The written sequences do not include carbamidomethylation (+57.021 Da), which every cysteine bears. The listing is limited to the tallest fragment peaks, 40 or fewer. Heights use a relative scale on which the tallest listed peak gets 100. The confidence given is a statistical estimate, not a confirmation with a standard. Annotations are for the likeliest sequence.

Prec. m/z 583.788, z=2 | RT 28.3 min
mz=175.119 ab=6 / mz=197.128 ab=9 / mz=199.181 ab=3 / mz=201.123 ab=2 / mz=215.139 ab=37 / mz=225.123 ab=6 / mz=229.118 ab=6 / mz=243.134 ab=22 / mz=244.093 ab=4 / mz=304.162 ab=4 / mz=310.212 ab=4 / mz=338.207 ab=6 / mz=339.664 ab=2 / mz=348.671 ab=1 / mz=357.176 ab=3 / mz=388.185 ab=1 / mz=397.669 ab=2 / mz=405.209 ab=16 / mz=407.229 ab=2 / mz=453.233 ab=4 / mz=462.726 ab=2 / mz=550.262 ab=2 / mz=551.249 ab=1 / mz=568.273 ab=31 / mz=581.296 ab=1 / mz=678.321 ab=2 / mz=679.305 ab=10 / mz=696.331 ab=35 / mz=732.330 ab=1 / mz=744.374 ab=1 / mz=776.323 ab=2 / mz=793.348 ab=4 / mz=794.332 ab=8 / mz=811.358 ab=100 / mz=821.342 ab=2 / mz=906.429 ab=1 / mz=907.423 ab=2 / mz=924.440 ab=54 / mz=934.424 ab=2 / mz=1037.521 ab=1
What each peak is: 175.119 is y1 +R; 304.162 is y2 +E; 405.209 is y3 +T; 568.273 is y4 +Y; 696.331 is y5 +Q; 348.671 is y5++; 811.358 is y6 +D; 924.440 is y7 +I; 462.726 is y7++; 1037.521 is y8 +L; 243.134 is b2 +EL; 388.185 is y3-NH3; 550.262 is y4-H2O; 551.249 is y4-NH3; 678.321 is y5-H2O; 679.305 is y5-NH3; 339.664 is y5-H2O++; 793.348 is y6-H2O; 794.332 is y6-NH3; 397.669 is y6-NH3++; 906.429 is y7-H2O; 907.423 is y7-NH3; 225.123 is b2-H2O; 338.207 is b3-H2O; 453.233 is b4-H2O; 581.296 is b5-H2O; 215.139 is a2; 201.123 is int. ID-CO; 229.118 is int. ID; 244.093 is int. DQ; 357.176 is int. IDQ
Shortlist:
1. ELIDQYTER (confidence 0.99)
PTMs: none; Chemical formula: C50H79N13O19; Matched intensity: 93%; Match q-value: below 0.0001; Taxon: Ferrimicrobium acidiphilum; Residues whose order the peaks leave open: none

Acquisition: Source species: Ferrimicrobium acidiphilum DSM 19497. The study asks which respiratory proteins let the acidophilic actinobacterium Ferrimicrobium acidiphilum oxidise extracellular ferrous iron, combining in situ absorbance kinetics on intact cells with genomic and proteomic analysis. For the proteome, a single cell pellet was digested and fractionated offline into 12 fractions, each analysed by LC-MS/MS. Enzyme used for proteolysis: trypsin. Setup: Orbitrap Fusion, HCD.